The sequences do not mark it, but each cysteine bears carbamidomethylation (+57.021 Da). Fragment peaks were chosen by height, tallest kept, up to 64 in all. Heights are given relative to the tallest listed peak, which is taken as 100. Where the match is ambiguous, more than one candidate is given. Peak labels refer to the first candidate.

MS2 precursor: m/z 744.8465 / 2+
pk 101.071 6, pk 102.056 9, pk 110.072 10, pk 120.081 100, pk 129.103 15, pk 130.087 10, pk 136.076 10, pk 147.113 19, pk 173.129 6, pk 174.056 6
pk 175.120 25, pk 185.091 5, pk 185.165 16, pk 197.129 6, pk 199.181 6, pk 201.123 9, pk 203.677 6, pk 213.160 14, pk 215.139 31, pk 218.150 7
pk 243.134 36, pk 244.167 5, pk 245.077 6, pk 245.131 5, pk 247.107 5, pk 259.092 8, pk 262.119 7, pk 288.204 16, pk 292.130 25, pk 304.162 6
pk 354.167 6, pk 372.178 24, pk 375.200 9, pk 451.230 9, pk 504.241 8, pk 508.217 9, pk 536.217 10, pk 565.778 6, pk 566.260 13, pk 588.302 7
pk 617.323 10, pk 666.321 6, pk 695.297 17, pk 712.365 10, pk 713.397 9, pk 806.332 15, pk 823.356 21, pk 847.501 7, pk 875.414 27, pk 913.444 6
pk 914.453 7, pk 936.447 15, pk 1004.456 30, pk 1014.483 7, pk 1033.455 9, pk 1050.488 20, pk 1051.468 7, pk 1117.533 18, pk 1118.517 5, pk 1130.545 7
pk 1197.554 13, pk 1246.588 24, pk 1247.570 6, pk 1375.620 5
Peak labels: y1 +K 147.11 | y3 +NW(+3.99) 451.23 | y4 +D 566.26 | y5 +E 695.30 | y6 +Q 823.36 | y7 +L 936.45 | y8 +N 1050.49 | y9 +F 1197.55 | b3 +SGF 292.13 | b6 +FNL 666.32 | y1-H2O 129.10 | y1-NH3 130.09 | y6-NH3 806.33 | y8-NH3 1033.46 | b5-NH3 536.22 | imm. Q 101.07 | imm. E 102.06 | imm. F 120.08
Best hit: SGFFNLQEDNW(+3.99)K
Estimated probability: 0.90
Close rivals: none in contention
Precursor mass error: +6.9 ppm
Explained intensity: 40%
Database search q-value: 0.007
Source protein: Laminin subunit alpha-2 (LAMA2, P24043)
Residues: 502-513
Taxon: Homo sapiens
Observed mass: 1487.678 Da
Order taken from the database: S1-F3, N10-W11

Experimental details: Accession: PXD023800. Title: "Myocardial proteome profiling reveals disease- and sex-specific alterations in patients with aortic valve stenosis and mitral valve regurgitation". The sample analysed here came from Homo sapiens. The sample: run type: pooled QC; method: Q Exactive HF-X, label-free data-dependent acquisition, unfractionated. Digestion: trypsin. Fragment ions were generated by HCD.